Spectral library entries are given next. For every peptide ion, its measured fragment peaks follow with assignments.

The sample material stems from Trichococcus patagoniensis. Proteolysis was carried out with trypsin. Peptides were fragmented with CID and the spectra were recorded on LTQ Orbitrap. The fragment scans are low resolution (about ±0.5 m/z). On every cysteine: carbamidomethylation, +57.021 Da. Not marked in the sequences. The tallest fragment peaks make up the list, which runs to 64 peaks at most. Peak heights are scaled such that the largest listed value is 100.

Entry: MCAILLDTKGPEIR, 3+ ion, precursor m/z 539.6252
261.20; 12
287.95; 9
298.35; 11
324.43; 12
328.28; 10
341.75; 12
363.28; 14 b_3
366.01; 12
372.34; 18
384.33; 10
400.78; 36 y_7++
405.55; 9
424.33; 20
425.63; 9
427.92; 33
436.38; 19
439.36; 16
453.42; 8
468.41; 33
471.34; 11
477.13; 29
492.07; 10
495.22; 28
497.93; 11
503.07; 20
506.68; 15
511.11; 39
514.29; 12 y_4
521.18; 80
522.33; 61
523.12; 16
524.85; 19
526.69; 16
527.45; 10
529.19; 21
549.71; 19
554.66; 17
571.38; 32 y_5 or y_10++
580.32; 11
587.10; 9
589.15; 20 b_5
593.29; 26
597.27; 8
602.06; 20
609.41; 45
627.78; 7 y_11++
637.77; 43
663.69; 100 y_12++
670.54; 23
681.42; 15 y_6-H2O
700.61; 33
701.29; 34
713.27; 12
715.12; 27
729.93; 12
743.59; 21 y_13++
754.25; 16
761.92; 16
817.02; 10
824.61; 17
906.27; 13
915.51; 14 y_8
1203.23; 11
1342.41; 18
Match confidence: 99%

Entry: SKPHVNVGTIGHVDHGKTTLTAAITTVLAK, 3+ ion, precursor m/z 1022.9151
745.55; 4
762.40; 3 b_7
775.47; 3
790.27; 4
812.79; 4
813.83; 17 y_16++
818.54; 3
867.67; 3
871.11; 4
874.05; 6
875.61; 3
882.57; 5
901.86; 2
906.87; 4
913.39; 3
915.75; 3
918.97; 4
932.70; 3
939.03; 2
945.44; 26 y_28-H2O+++ or y_28-NH3+++
946.47; 5
950.97; 19
951.59; 100 y_28+++
968.42; 3
974.33; 8
975.10; 4
983.27; 2
988.21; 4
989.20; 6
1008.25; 2
1011.37; 8
1039.88; 2
1090.43; 3
1101.39; 4 y_11
1111.02; 2
1144.35; 4
1153.27; 18 y_23++
1154.20; 6
1202.54; 7
1203.21; 4
1203.83; 3
1218.14; 2 b_24++
1227.55; 2 b_12
1250.41; 2
1251.95; 3
1259.78; 19 y_25++ or b_25-H2O++
1260.72; 15
1300.89; 4
1303.58; 5 y_13
1304.43; 3 y_13 13C
1309.03; 6
1309.91; 11 b_26-H2O++
1368.93; 6
1378.00; 5
1379.01; 2
1417.40; 3
1425.91; 6
1426.69; 6
1427.57; 4
1441.53; 8 b_14
1442.73; 5 b_14 13C
1460.95; 2
1488.66; 3 y_15
1626.49; 3
Match confidence: 99%

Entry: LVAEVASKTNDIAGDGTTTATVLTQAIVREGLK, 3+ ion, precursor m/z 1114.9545
483.99; 12
798.24; 14 b_8
885.75; 15
896.33; 11
930.14; 71 y_18++
931.17; 15
932.29; 14
944.50; 16 y_28+++
977.85; 28
986.34; 14
988.49; 10
989.47; 14
999.59; 14
1010.74; 11
1013.43; 22 y_9 or b_10
1015.28; 11
1016.11; 28 y_20++
1017.18; 12
1032.68; 15
1043.52; 13
1044.45; 36 y_31+++
1045.37; 26
1051.56; 51 y_21++
1052.46; 15
1056.54; 25
1061.61; 15
1077.15; 11
1082.42; 28
1083.16; 22
1091.27; 10
1094.51; 12
1096.80; 12
1099.32; 25
1103.30; 31
1127.96; 11
1165.63; 15 b_24++ or y_23++
1222.62; 55 y_24++
1223.53; 13
1227.76; 45 y_11
1241.34; 10
1255.53; 22
1264.32; 26
1265.23; 18
1273.03; 100 y_25++
1273.68; 94
1312.45; 13 b_13 or b_27-H2O++
1326.52; 11 y_12
1328.48; 11
1337.38; 55 y_26++
1338.28; 11
1360.58; 12
1372.53; 13
1380.87; 84 y_27++
1407.77; 30
1416.38; 86 y_28++
1427.66; 19 y_13
1449.23; 25 b_29++
1465.95; 25 y_29++
1484.43; 19
1485.41; 23
1514.20; 11 b_30++
1599.02; 13 b_32++
1599.78; 17 y_15
1858.77; 19 y_18
Match confidence: 90%

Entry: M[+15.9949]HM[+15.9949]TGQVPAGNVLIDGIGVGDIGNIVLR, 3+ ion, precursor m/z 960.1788
671.42; 22 y_6
741.09; 9
741.93; 15
784.66; 38 y_7
785.73; 8 y_7 13C
798.80; 18 b_15++
817.13; 15
818.02; 11
818.90; 8
827.10; 9
827.78; 10 b_16++
868.41; 17
869.85; 13
874.45; 37
875.46; 36
881.15; 16
882.13; 14
884.12; 100 b_17++
884.89; 21
891.62; 11
892.37; 28
897.64; 32
898.31; 47
899.43; 14
903.56; 10
912.29; 16
913.03; 33
933.48; 10
938.38; 40
939.33; 18
940.05; 9
948.28; 16
949.09; 8
990.63; 30 b_20++
991.39; 9
994.33; 13
995.08; 42
996.04; 23
1031.48; 9 y_21++
1032.24; 15
1048.21; 20 b_21++
1055.51; 12 y_10
1068.06; 9
1068.95; 32
1095.56; 13 b_22-H2O++ or y_11-NH3
1104.78; 97 b_22++
1111.70; 26
1112.60; 56 y_11
1113.45; 22 y_11 13C
1132.84; 20
1133.65; 27
1185.53; 17
1186.34; 12
1190.21; 17 b_24++
1229.09; 37
1229.84; 44
1246.45; 30 b_25++
1247.15; 63
1296.21; 43 b_26++
1297.00; 30
1310.63; 12
1346.34; 9
1352.67; 30 b_27++
1353.38; 35
Match confidence: 99%

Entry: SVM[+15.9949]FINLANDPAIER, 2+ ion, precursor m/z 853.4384
304.02; 9 y_2
400.99; 9
402.40; 9
407.90; 23 y_7++
410.00; 13
421.88; 14
494.04; 14
520.91; 15
522.27; 9
539.07; 34
585.27; 24 y_5
588.25; 13
589.24; 9
594.39; 10
599.41; 11
605.74; 12
668.32; 13
682.14; 13
686.20; 29
687.27; 16
691.18; 11 b_6-NH3
700.22; 18 y_6
717.29; 17
725.76; 10
740.10; 14
760.36; 12 y_13++
766.97; 10
798.36; 12
803.29; 10 b_7-H2O
804.15; 17
814.07; 35
816.41; 13
817.76; 9
821.35; 26 b_7
828.08; 13
832.83; 9
835.55; 11
836.30; 13
844.04; 65 parent-H2O++
885.40; 26 y_8
892.48; 15 b_8
944.28; 9
983.23; 11
985.32; 10
988.98; 19
1001.41; 100
1002.35; 22
1005.44; 12
1006.10; 10
1017.80; 12
1112.63; 14 y_10
1120.98; 31
1148.37; 67
1149.44; 43
1229.65; 9
1261.36; 22
1262.53; 10
1267.18; 9
1303.57; 16
1362.61; 12
1363.59; 13
1402.22; 21
1431.34; 16
1531.63; 18 b_14
Match confidence: 99%